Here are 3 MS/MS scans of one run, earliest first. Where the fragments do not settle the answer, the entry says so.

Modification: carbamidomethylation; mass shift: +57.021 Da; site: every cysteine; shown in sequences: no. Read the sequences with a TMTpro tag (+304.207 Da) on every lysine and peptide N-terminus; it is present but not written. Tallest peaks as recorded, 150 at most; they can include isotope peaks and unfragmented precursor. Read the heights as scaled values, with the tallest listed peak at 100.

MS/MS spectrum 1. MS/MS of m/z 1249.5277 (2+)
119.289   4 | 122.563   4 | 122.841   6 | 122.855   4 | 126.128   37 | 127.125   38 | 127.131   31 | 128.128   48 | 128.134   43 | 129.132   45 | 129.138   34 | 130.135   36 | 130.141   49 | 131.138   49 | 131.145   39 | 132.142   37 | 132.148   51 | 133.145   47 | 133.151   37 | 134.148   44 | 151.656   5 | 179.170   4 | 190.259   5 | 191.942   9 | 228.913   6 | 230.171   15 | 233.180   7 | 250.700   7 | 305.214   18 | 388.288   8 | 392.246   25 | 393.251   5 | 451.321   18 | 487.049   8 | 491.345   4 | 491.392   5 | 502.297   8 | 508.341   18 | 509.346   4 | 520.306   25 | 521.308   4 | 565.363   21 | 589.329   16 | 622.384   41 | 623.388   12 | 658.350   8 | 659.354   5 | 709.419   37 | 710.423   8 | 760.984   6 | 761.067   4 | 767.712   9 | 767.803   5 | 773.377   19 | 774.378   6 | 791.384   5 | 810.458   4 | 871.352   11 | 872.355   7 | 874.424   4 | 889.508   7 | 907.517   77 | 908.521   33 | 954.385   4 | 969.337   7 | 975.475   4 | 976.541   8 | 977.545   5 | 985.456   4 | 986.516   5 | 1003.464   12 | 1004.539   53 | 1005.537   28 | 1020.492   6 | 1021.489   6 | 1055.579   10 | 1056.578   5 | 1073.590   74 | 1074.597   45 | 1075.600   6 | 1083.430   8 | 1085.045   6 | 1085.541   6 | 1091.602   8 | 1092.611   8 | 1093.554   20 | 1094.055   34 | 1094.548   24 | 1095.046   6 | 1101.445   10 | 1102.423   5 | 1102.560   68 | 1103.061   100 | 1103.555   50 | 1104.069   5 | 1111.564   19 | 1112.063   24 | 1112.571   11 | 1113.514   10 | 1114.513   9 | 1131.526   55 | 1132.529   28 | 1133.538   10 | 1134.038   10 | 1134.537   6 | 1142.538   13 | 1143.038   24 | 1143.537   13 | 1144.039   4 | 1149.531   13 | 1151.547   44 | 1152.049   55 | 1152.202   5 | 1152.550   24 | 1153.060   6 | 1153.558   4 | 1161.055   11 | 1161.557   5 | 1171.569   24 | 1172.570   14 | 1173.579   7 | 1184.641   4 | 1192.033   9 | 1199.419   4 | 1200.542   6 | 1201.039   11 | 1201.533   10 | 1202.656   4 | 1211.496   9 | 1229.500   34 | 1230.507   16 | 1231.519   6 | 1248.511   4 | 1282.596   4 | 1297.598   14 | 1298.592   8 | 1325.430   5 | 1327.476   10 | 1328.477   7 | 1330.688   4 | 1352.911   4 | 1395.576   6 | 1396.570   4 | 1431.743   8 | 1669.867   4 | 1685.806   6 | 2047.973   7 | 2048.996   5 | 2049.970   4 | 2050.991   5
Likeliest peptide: SQS[Phospho]S[Phospho]DTEQPS[Phospho]PTSGGGK - likely, 75%; or SQS[Phospho]SDT[Phospho]EQPS[Phospho]PTSGGGK - long shot, 20%
The fragments leave the site open.
Labelled peaks for the leading candidate: [(451.321, "y1"), (508.341, "y2"), (565.363, "y3"), (622.384, "y4"), (709.419, "y5"), (810.458, "y6"), (907.517, "y7"), (1171.569, "y9"), (392.246, "b1"), (520.306, "b2"), (969.337, "b5"), (1199.419, "b7"), (1327.476, "b8"), (889.508, "y7-H2O"), (976.541, "y8-H3PO4"), (1073.590, "y9-H3PO4"), (1282.596, "y10-NH3"), (1330.688, "y11-H3PO4"), (1431.743, "y12-H3PO4"), (502.297, "b2-H2O"), (589.329, "b3-H3PO4"), (871.352, "b5-H3PO4"), (1101.445, "b7-H3PO4"), (1229.500, "b8-H3PO4"), (1200.542, "p-H3PO4(2+)"), (305.214, "cleaved tag"), (126.128, "reporter ion"), (127.125, "reporter ion"), (127.131, "reporter ion"), (128.128, "reporter ion"), (128.134, "reporter ion"), (129.132, "reporter ion"), (129.138, "reporter ion"), (130.135, "reporter ion"), (130.141, "reporter ion"), (131.138, "reporter ion"), (131.145, "reporter ion"), (132.142, "reporter ion"), (132.148, "reporter ion"), (133.145, "reporter ion"), (133.151, "reporter ion"), (134.148, "reporter ion"), (393.251, "b1 M+1"), (509.346, "y2 M+1"), (521.308, "b2 M+1"), (623.388, "y4 M+1"), (710.423, "y5 M+1"), (872.355, "b5-H3PO4 M+1"), (908.521, "y7 M+1"), (977.545, "y8-H3PO4 M+1"), (1074.597, "y9-H3PO4 M+1"), (1075.600, "y9-H3PO4 M+2"), (1172.570, "y9 M+1"), (1173.579, "y9 M+2"), (1201.039, "p-H3PO4(2+) M+1"), (1201.533, "p-H3PO4(2+) M+2"), (1230.507, "b8-H3PO4 M+1"), (1231.519, "b8-H3PO4 M+2"), (1328.477, "b8 M+1")]

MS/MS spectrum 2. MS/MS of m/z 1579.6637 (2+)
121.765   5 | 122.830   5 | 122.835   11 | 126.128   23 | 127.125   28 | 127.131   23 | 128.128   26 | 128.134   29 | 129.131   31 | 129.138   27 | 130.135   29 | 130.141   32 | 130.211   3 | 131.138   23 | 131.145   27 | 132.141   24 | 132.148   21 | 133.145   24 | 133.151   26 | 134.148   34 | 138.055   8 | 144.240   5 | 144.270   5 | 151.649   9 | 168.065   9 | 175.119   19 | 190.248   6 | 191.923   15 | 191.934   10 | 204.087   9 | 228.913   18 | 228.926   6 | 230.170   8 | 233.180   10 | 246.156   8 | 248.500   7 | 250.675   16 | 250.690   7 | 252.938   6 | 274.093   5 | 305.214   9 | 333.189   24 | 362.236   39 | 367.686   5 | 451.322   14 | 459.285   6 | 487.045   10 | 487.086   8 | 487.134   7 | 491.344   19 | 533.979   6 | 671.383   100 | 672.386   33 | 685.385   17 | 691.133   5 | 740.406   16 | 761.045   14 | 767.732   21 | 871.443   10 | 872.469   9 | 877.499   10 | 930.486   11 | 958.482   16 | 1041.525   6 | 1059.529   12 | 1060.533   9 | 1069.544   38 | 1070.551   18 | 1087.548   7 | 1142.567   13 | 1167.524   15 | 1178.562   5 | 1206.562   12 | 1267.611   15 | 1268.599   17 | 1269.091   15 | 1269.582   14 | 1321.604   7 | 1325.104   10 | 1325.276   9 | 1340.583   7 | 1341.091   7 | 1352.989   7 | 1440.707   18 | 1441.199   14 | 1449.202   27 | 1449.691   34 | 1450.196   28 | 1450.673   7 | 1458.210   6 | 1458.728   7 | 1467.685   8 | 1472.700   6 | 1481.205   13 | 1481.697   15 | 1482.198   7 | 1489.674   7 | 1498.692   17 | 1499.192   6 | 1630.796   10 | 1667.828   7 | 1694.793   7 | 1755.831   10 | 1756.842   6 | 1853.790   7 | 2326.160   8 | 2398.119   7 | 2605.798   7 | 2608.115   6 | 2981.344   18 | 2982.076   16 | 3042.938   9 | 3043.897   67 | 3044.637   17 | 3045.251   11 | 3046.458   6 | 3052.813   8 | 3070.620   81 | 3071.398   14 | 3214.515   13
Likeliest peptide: GPPEGSETM[Oxidation]PYIDES[Phospho]PTMS[Phospho]PQLSAR picked at isotope +1 - near certain, 99%
Explained intensity: 48%
Order not shown by the fragments: P3-E4, G5-E7, P10-D13, E14-S15, P16-S19, P20-L22
Labelled peaks: [(175.119, "y1"), (246.156, "y2"), (333.189, "y3"), (671.383, "y6"), (1167.524, "y10"), (362.236, "b1"), (459.285, "b2"), (685.385, "b4"), (958.482, "b7"), (1059.529, "b8"), (1206.562, "b9"), (1694.793, "b13"), (740.406, "y7-H3PO4"), (871.443, "y8-H3PO4"), (1069.544, "y10-H3PO4"), (1041.525, "b8-H2O"), (1142.567, "b9-CH4SO"), (1630.796, "b13-CH4SO"), (930.486, "a7"), (1178.562, "a9"), (305.214, "cleaved tag"), (126.128, "reporter ion"), (127.125, "reporter ion"), (127.131, "reporter ion"), (128.128, "reporter ion"), (128.134, "reporter ion"), (129.131, "reporter ion"), (129.138, "reporter ion"), (130.135, "reporter ion"), (130.141, "reporter ion"), (131.138, "reporter ion"), (131.145, "reporter ion"), (132.141, "reporter ion"), (132.148, "reporter ion"), (133.145, "reporter ion"), (133.151, "reporter ion"), (134.148, "reporter ion"), (672.386, "y6 M+1"), (1060.533, "b8 M+1"), (1070.551, "y10-H3PO4 M+1")]

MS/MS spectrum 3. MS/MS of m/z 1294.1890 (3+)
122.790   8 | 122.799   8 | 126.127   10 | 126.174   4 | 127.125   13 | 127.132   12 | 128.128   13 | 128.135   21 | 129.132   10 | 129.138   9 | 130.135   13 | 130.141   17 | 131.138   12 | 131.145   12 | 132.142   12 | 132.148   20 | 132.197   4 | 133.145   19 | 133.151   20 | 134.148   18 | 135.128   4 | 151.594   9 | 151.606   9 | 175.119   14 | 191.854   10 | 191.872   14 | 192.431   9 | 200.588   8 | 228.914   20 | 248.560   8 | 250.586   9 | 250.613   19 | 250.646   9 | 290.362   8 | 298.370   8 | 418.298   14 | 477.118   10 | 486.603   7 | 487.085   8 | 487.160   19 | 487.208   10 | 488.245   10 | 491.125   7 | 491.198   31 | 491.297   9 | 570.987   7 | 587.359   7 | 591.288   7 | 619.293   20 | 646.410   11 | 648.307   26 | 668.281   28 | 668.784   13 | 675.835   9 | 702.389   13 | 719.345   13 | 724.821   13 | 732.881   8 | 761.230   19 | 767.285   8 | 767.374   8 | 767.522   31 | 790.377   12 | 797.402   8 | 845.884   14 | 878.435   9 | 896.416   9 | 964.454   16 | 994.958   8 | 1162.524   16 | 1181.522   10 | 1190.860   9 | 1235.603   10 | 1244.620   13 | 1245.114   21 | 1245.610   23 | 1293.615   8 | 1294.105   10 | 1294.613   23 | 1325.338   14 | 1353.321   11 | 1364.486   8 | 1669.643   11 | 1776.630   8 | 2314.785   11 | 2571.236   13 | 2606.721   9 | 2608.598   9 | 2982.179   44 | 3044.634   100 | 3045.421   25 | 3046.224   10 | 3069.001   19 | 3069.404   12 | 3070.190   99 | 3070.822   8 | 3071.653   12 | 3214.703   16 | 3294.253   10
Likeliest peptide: RGS[Phospho]DASDFDLLETQS[Phospho]ACSDTS[Phospho]ESSAAGGQGSSR - toss-up, 40%; or RGS[Phospho]DASDFDLLETQS[Phospho]ACS[Phospho]DTSESSAAGGQGSSR - long shot, 15%; or RGS[Phospho]DASDFDLLETQSACS[Phospho]DTS[Phospho]ESSAAGGQGSSR - long shot, 10%; or RGS[Phospho]DASDFDLLETQS[Phospho]ACSDT[Phospho]SESSAAGGQGSSR - long shot, 5%
The fragments leave the site open.
Labelled peaks for the leading candidate: [(175.119, "y1"), (591.288, "y6"), (648.307, "y7"), (719.345, "y8"), (790.377, "y9"), (964.454, "y11"), (668.281, "b9(2+)"), (724.821, "b10(2+)"), (845.884, "b12(2+)"), (896.416, "b13(2+)"), (1162.524, "y13-H3PO4"), (1776.630, "y18-H2O"), (587.359, "b3-H3PO4"), (702.389, "b4-H3PO4"), (488.245, "b7-H3PO4(2+)"), (619.293, "b9-H3PO4(2+)"), (675.835, "b10-H3PO4(2+)"), (994.958, "b15-H3PO4(2+)"), (126.127, "reporter ion"), (127.125, "reporter ion"), (127.132, "reporter ion"), (128.128, "reporter ion"), (128.135, "reporter ion"), (129.132, "reporter ion"), (129.138, "reporter ion"), (130.135, "reporter ion"), (130.141, "reporter ion"), (131.138, "reporter ion"), (131.145, "reporter ion"), (132.142, "reporter ion"), (132.148, "reporter ion"), (133.145, "reporter ion"), (133.151, "reporter ion"), (134.148, "reporter ion"), (668.784, "b9(2+) M+1")]

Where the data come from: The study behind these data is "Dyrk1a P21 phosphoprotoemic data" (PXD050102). organism=Mus musculus. Experimental condition: material: whole brain; time: postnatal day 21; extract: phosphopeptide immunoaffinity enrichment. Proteins were proteolysed with trypsin. Run on Orbitrap Fusion, fragmented with HCD.